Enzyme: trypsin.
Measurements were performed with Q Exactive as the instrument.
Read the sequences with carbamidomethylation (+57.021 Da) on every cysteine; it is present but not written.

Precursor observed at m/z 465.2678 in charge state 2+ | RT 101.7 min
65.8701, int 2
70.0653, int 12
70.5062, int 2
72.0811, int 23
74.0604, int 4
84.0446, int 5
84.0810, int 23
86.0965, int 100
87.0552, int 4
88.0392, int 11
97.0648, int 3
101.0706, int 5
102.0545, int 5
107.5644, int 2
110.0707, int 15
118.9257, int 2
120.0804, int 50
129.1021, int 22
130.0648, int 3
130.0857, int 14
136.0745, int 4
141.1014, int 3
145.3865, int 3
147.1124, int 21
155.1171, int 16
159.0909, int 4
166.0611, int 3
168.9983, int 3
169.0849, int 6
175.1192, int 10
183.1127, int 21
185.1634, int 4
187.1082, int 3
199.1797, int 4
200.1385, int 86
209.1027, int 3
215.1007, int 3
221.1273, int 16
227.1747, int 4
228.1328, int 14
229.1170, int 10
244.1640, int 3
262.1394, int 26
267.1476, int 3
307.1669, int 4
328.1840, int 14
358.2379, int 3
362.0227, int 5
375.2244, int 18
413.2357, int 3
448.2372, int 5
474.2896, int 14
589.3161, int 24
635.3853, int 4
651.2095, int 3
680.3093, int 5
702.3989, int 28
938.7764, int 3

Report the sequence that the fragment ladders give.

A neutral mass of 928.521 Da follows from the precursor at m/z 465.2678 with charge 2+.

y series read C-terminus first; origin at water plus a proton (19.018):
y1 147.1124: +128.0946 = K
y2 262.1394: +115.0270 = D
y3 375.2244: +113.0850 = L/I
y4 474.2896: +99.0652 = V
y5 589.3161: +115.0265 = D
y6 702.3989: +113.0828 = L/I
From the final y ion to the full peptide (MH+): 227.13 = perhaps A + R, or L/I + N, or Q + V (order unknown)

From these steps alone: (227.13 Da)LDVLDK. Read L as L or I.

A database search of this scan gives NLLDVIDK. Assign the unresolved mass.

The gap of 227.13 is NL, calculated 227.127.
Its calculated mass is 928.523 Da, and the precursor gives 928.521.

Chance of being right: 99%
Ion assignments: 72.08: imm V | 84.08: imm K-NH3 | 86.10: imm L/I | 87.06: a1 | 88.04: imm D | 129.10: y1-H2O | 130.09: y1-NH3 | 147.11: y1 | 187.11: internal DV-CO | 199.18: internal LL-CO | 200.14: a2 | 215.10: internal DV | 227.17: internal LL | 228.13: b2 | 229.12: internal LD | 262.14: y2 | 328.18: internal LDV | 375.22: y3 | 474.29: y4 | 589.32: y5 | 702.40: y6